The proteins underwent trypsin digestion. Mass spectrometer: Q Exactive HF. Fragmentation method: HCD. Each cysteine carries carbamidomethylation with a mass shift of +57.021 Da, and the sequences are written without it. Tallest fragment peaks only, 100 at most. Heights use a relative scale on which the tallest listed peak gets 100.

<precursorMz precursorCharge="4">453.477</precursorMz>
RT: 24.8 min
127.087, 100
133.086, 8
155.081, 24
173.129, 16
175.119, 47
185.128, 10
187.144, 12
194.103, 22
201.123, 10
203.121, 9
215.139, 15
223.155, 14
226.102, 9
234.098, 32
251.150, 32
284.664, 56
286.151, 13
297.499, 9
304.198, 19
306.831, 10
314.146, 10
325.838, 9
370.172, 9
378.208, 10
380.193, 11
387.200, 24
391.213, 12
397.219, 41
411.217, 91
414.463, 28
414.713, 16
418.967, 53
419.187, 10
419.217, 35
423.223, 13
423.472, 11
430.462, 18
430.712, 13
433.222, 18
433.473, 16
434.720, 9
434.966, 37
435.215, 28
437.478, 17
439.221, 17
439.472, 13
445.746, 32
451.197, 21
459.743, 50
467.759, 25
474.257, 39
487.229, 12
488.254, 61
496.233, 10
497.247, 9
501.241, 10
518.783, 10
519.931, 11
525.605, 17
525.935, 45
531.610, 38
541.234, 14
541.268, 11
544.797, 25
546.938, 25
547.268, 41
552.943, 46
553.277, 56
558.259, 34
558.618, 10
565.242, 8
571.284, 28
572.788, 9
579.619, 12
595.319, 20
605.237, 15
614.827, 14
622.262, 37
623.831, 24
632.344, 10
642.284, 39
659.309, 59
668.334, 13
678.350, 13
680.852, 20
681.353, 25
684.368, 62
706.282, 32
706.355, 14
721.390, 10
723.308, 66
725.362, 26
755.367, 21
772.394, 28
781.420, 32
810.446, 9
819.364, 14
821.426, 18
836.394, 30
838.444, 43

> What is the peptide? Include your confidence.
GPGREVELHLTGNM(ox)ER (prob. 99%)

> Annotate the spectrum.
127.087 → a2
155.081 → b2
175.119 → y1
194.103 → y3-CH4SO 2+
226.102 → y3 2+
286.151 → y2-H2O
325.838 → b9 3+
380.193 → int. ELH
387.200 → y3-CH4SO
397.219 → b11 3+
437.478 → precursor-CH4SO 4+
439.221 → y15 4+
439.472 → y15 4+ 13C
451.197 → y3
487.229 → y8 2+
488.254 → b9 2+
497.247 → b5
501.241 → y4-CH4SO
544.797 → b10 2+
552.943 → y14 3+
553.277 → y14 3+ 13C
558.259 → y5-CH4SO
565.242 → y4
595.319 → b11 2+
605.237 → y5-NH3
614.827 → b12-H2O 2+
622.262 → y5
623.831 → b12 2+
659.309 → y6-CH4SO
668.334 → int. PGREVE
680.852 → b13 2+
681.353 → b13 2+ 13C
706.282 → y6-NH3
723.308 → y6
725.362 → b7
772.394 → y7-CH4SO
810.446 → a8
819.364 → y7-NH3
836.394 → y7
838.444 → b8